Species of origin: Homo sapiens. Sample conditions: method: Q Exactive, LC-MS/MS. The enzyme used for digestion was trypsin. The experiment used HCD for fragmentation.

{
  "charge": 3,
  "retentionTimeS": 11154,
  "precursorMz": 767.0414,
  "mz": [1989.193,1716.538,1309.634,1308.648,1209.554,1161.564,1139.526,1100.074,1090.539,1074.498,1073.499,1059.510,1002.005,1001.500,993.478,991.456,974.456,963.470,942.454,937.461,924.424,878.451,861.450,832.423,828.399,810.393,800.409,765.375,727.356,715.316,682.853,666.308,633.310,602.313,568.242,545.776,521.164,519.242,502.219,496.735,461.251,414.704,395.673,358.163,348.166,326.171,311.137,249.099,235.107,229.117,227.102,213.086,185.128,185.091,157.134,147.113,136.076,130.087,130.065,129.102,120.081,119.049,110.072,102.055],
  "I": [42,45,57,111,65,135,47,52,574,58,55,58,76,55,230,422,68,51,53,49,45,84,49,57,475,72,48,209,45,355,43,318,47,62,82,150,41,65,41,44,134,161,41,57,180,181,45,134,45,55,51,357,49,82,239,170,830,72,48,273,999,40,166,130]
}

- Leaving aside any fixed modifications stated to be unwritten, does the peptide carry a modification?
  The answer is no.

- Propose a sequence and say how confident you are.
  HTNSQFLYFAPDLVFNEEK
Confidence in the match: 99%
Other candidates: -

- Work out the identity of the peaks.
  y1 = 147.113 | y4 = 519.242 | y5 = 666.308 | y6 = 765.375 | y7 = 878.451 | y8 = 993.478 | y9 = 1090.539 | y9 2+ = 545.776 | y10 = 1161.564 | y11 = 1308.648 | b5 = 568.242 | b6 = 715.316 | b6 2+ = 358.163 | b7 = 828.399 | b7 2+ = 414.704 | b8 = 991.456 | b10 = 1209.554 | y1-H2O = 129.102 | y1-NH3 = 130.087 | y4-NH3 = 502.219 | y7-NH3 = 861.450 | y9-NH3 = 1073.499 | y12-H2O 2+ = 727.356 | b7-H2O = 810.393 | b8-NH3 = 974.456 | a7 = 800.409 | a8 = 963.470 | int(PD-CO) = 185.091 | int(PD) = 213.086 | int(DL) = 229.117 | int(YF) = 311.137 | int(PDL) = 326.171 | imm(E) = 102.055 | imm(H) = 110.072 | imm(F) = 120.081 | imm(Y) = 136.076 | y9-NH3 iso1 = 1074.498

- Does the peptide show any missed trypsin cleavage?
  Zero missed sites.

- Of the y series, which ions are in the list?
  y1, y4, y5, y6, y7, y8, y9, y10 and y11.